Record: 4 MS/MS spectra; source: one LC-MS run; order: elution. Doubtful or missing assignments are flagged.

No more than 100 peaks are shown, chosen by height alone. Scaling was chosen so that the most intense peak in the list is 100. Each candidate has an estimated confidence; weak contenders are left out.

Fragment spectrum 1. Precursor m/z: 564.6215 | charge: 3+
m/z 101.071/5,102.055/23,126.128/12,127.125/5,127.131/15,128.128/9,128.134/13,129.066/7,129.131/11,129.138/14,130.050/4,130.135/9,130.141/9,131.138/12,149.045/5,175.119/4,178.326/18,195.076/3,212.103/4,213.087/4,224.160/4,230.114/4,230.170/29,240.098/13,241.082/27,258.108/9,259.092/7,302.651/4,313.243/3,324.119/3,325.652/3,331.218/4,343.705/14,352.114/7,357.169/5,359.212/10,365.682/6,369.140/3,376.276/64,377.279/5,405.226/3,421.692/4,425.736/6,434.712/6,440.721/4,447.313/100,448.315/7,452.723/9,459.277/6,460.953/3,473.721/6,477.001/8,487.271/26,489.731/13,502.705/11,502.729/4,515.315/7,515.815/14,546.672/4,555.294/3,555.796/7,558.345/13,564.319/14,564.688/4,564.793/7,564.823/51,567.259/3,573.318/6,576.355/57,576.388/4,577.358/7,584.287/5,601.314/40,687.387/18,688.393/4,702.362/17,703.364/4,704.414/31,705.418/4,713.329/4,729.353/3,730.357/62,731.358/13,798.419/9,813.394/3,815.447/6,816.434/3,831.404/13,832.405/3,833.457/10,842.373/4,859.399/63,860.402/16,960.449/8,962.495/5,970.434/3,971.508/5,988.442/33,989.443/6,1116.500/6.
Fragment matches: [(376.276, "y1 +K(+229.16)"), (447.313, "y2 +A"), (224.160, "y2^2"), (576.355, "y3 +E"), (704.414, "y4 +Q"), (833.457, "y5 +E"), (962.495, "y6 +E"), (359.212, "b1 +(+229.16)-E"), (487.271, "b2 +Q"), (601.314, "b3 +N"), (730.357, "b4 +E"), (859.399, "b5 +E"), (988.442, "b6 +E"), (1116.500, "b7 +Q"), (558.345, "y3-H2O"), (687.387, "y4-NH3"), (343.705, "y4-H2O^2"), (815.447, "y5-H2O"), (816.434, "y5-NH3"), (584.287, "b3-NH3"), (713.329, "b4-NH3"), (842.373, "b5-NH3"), (970.434, "b6-H2O"), (331.218, "a1"), (459.277, "a2"), (573.318, "a3"), (702.362, "a4"), (831.404, "a5"), (960.449, "a6"), (230.114, "internal EQ-CO"), (240.098, "internal EQ-H2O"), (241.082, "internal EE-H2O"), (258.108, "internal EQ"), (259.092, "internal EE"), (101.071, "immonium Q"), (102.055, "immonium E"), (230.170, "tag ion"), (126.128, "reporter ion"), (127.125, "reporter ion"), (127.131, "reporter ion"), (128.128, "reporter ion"), (128.134, "reporter ion"), (129.131, "reporter ion"), (129.138, "reporter ion"), (130.135, "reporter ion"), (130.141, "reporter ion"), (131.138, "reporter ion"), (377.279, "y1 isotope"), (448.315, "y2 isotope"), (577.358, "y3 isotope"), (688.393, "y4-NH3 isotope"), (703.364, "a4 isotope"), (705.418, "y4 isotope"), (731.358, "b4 isotope"), (832.405, "a5 isotope"), (860.402, "b5 isotope"), (989.443, "b6 isotope")]
Sequence: (+229.16)-EQNEEEQEAK(+229.16), probability 0.75 / none of these, probability 0.25
Neutral mass: 1690.843 Da

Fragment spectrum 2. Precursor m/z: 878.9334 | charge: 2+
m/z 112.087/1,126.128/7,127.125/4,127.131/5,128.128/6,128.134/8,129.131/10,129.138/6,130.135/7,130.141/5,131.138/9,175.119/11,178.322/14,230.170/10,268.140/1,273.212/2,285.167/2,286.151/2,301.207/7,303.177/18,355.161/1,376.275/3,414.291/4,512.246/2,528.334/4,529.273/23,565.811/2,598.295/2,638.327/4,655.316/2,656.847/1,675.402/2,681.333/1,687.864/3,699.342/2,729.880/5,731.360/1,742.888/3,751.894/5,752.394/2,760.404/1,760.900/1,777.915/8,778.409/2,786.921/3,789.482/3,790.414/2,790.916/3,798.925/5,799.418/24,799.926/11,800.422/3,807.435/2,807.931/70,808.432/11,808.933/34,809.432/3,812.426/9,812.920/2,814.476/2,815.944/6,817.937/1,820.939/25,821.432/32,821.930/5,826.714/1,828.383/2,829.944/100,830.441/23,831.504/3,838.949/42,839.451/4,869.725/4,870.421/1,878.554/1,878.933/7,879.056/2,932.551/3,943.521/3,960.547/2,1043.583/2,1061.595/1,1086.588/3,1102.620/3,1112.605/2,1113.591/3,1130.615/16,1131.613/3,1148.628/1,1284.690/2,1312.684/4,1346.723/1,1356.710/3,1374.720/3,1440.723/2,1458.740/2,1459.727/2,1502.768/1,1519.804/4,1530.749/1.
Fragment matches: [(175.119, "y1 +R"), (303.177, "y2 +Q"), (529.273, "y4 +PE"), (301.207, "b1 +(+229.16)-A"), (414.291, "b2 +L"), (528.334, "b3 +N"), (675.402, "b4 +F"), (831.504, "b5 +R"), (960.547, "b6 +E"), (1061.595, "b7 +T"), (285.167, "y2-H2O"), (286.151, "y2-NH3"), (512.246, "y4-NH3"), (598.295, "y5-H3PO4"), (699.342, "y6-H3PO4"), (828.383, "y7-H3PO4"), (814.476, "b5-NH3"), (943.521, "b6-NH3"), (1043.583, "b7-H2O"), (1130.615, "b8-H3PO4"), (565.811, "b8-H3PO4^2"), (1356.710, "b10-H3PO4"), (742.888, "b11-H3PO4^2"), (273.212, "a1"), (932.551, "a6"), (829.944, "precursor-H3PO4^2"), (870.421, "precursor-NH3^2"), (878.933, "precursor^2"), (355.161, "internal PEQ"), (112.087, "immonium R-NH3"), (230.170, "tag ion"), (126.128, "reporter ion"), (127.125, "reporter ion"), (127.131, "reporter ion"), (128.128, "reporter ion"), (128.134, "reporter ion"), (129.131, "reporter ion"), (129.138, "reporter ion"), (130.135, "reporter ion"), (130.141, "reporter ion"), (131.138, "reporter ion"), (830.441, "precursor-H3PO4^2 isotope"), (1131.613, "b8-H3PO4 isotope")]
Sequence: (+229.16)-ALNFRETS(+79.97)PEQR, probability 0.98
Precursor error: +0.8 ppm; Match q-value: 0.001; Protein's organism: Mus musculus; Neutral mass: 1755.852 Da; Order taken from the database: P9-E10

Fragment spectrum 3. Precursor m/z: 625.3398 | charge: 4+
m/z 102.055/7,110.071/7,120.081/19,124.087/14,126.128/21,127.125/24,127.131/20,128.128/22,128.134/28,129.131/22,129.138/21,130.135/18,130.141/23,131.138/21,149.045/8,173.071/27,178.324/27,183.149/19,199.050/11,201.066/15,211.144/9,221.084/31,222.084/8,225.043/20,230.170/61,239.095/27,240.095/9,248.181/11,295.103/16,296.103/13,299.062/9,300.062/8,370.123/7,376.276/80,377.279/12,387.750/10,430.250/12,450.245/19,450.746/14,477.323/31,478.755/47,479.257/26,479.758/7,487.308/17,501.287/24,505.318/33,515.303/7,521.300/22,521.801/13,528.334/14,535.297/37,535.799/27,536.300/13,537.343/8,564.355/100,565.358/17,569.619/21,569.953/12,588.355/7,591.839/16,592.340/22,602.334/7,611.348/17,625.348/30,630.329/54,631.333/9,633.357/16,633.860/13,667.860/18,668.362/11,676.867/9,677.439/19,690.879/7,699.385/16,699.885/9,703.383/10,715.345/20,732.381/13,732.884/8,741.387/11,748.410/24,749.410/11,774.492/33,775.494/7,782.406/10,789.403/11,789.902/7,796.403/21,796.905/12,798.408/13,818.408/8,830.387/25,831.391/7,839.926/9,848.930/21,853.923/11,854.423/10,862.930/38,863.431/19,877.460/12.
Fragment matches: [(376.276, "y1 +K(+229.16)"), (477.323, "y2 +T"), (564.355, "y3 +S"), (677.439, "y4 +L"), (774.492, "y5 +P"), (387.750, "y5^2"), (430.250, "b2 +(+229.16)-AE"), (501.287, "b3 +A"), (630.329, "b4 +E"), (676.867, "b7^2 +W(+31.99)FK(+229.16)"), (741.387, "b8^2 +E"), (798.408, "b9^2 +N"), (862.930, "b10^2 +E"), (830.387, "b5-H2O"), (667.860, "b7-H2O^2"), (732.381, "b8-H2O^2"), (789.403, "b9-H2O^2"), (853.923, "b10-H2O^2"), (602.334, "a4"), (102.055, "immonium E"), (120.081, "immonium F"), (230.170, "tag ion"), (126.128, "reporter ion"), (127.125, "reporter ion"), (127.131, "reporter ion"), (128.128, "reporter ion"), (128.134, "reporter ion"), (129.131, "reporter ion"), (129.138, "reporter ion"), (130.135, "reporter ion"), (130.141, "reporter ion"), (131.138, "reporter ion"), (377.279, "y1 isotope"), (565.358, "y3 isotope"), (631.333, "b4 isotope"), (668.362, "b7-H2O^2 isotope"), (732.884, "b8-H2O^2 isotope"), (775.494, "y5 isotope"), (789.902, "b9-H2O^2 isotope"), (831.391, "b5-H2O isotope"), (854.423, "b10-H2O^2 isotope"), (863.431, "b10^2 isotope")]
Sequence: (+229.16)-AEAEW(+31.99)FK(+229.16)ENEPLSTK(+229.16), probability 0.90
Precursor error: -0.3 ppm; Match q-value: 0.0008; Protein's organism: Mus musculus; Neutral mass: 2497.330 Da; Order taken from the database: A1-E2, W5-K7

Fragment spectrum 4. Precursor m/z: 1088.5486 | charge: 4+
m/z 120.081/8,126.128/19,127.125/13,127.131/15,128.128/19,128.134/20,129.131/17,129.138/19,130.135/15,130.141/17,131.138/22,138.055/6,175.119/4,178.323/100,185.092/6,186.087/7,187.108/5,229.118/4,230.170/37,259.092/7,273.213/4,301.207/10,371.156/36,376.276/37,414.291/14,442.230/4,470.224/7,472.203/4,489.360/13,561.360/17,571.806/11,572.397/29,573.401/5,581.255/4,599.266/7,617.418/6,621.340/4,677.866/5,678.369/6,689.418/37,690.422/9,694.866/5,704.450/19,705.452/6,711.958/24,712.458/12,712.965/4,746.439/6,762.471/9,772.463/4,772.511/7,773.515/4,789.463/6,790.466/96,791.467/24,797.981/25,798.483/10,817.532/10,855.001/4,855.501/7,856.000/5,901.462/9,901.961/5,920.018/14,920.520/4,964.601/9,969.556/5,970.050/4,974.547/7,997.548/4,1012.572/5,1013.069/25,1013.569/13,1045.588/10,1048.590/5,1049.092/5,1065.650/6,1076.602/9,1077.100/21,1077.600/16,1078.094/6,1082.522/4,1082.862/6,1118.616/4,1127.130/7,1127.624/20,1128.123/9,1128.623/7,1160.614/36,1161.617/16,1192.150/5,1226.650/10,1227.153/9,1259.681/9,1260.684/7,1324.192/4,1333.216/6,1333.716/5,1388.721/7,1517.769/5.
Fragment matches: [(376.276, "y1 +K(+229.16)"), (489.360, "y2 +L"), (617.418, "y3 +Q"), (704.450, "y4 +S"), (817.532, "y5 +I"), (964.601, "y6 +F"), (1065.650, "y7 +T"), (711.958, "y8^2 +K(+229.16)"), (797.981, "y10^2 +GD"), (855.501, "y11^2 +N(+0.98)"), (920.018, "y12^2 +E"), (969.556, "y13^2 +V"), (1013.069, "y14^2 +S"), (1048.590, "y15^2 +A"), (1077.100, "y16^2 +G"), (1127.624, "y17^2 +T"), (1192.150, "y18^2 +E"), (301.207, "b1 +(+229.16)-A"), (414.291, "b2 +L"), (561.360, "b3 +F"), (689.418, "b4 +Q"), (790.466, "b5 +T"), (974.547, "b7 +PS"), (1045.588, "b8 +A"), (1160.614, "b9 +D"), (1259.681, "b10 +V"), (1388.721, "b11 +E"), (1517.769, "b12 +E"), (789.463, "y10-NH3^2"), (1118.616, "y17-H2O^2"), (1226.650, "y19-H3PO4^2"), (1333.216, "y21-H3PO4^2"), (772.463, "b5-H2O"), (273.213, "a1"), (762.471, "a5"), (185.092, "internal PS"), (186.087, "internal AN"), (187.108, "internal SV"), (229.118, "internal VE"), (259.092, "internal EE"), (371.156, "internal PSAD"), (470.224, "internal PSADV"), (599.266, "internal PSADVE"), (120.081, "immonium F"), (230.170, "tag ion"), (126.128, "reporter ion"), (127.125, "reporter ion"), (127.131, "reporter ion"), (128.128, "reporter ion"), (128.134, "reporter ion"), (129.131, "reporter ion"), (129.138, "reporter ion"), (130.135, "reporter ion"), (130.141, "reporter ion"), (131.138, "reporter ion"), (690.422, "b4 isotope"), (705.452, "y4 isotope"), (712.458, "y8^2 isotope"), (712.965, "y8^2 2nd isotope"), (791.467, "b5 isotope"), (798.483, "y10^2 isotope"), (856.000, "y11^2 isotope"), (920.520, "y12^2 isotope"), (970.050, "y13^2 isotope"), (1013.569, "y14^2 isotope"), (1049.092, "y15^2 isotope"), (1077.600, "y16^2 isotope"), (1078.094, "y16^2 2nd isotope"), (1128.123, "y17^2 isotope"), (1128.623, "y17^2 2nd isotope"), (1161.617, "b9 isotope"), (1227.153, "y19-H3PO4^2 isotope"), (1260.684, "b10 isotope"), (1333.716, "y21-H3PO4^2 isotope")]
Sequence: (+229.16)-ALFQTPSADVEEANVS(+79.97)ETGASVEN(+0.98)GDK(+229.16)TFISQLK(+229.16), probability 0.90
Precursor error: -2.6 ppm; Protein's organism: Mus musculus; Neutral mass: 4350.165 Da; Order taken from the database: P6-S7, A13-S16, G25-D26

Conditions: Organism: Mus musculus. The study asks how the natural compound Corylin delays aging in mice, using proteome, phosphoproteome and lysine acetylome profiling of quadriceps, kidney and liver from male and female mice. Young, aged, and aged Corylin-treated mice are compared, with samples multiplexed by TMT 10-plex labeling alongside a pooled reference channel. These runs are the phosphoproteome part. Sample details: strain: C57BL/6J; material: quadriceps muscle; extract: TiO2 phosphopeptide enrichment (acetyl-lysine flow-through); sex: male; mixed groups: young, aged, aged + Corylin, pooled reference. Enzymatic digestion was performed using trypsin. The spectra were recorded on Orbitrap Fusion Lumos.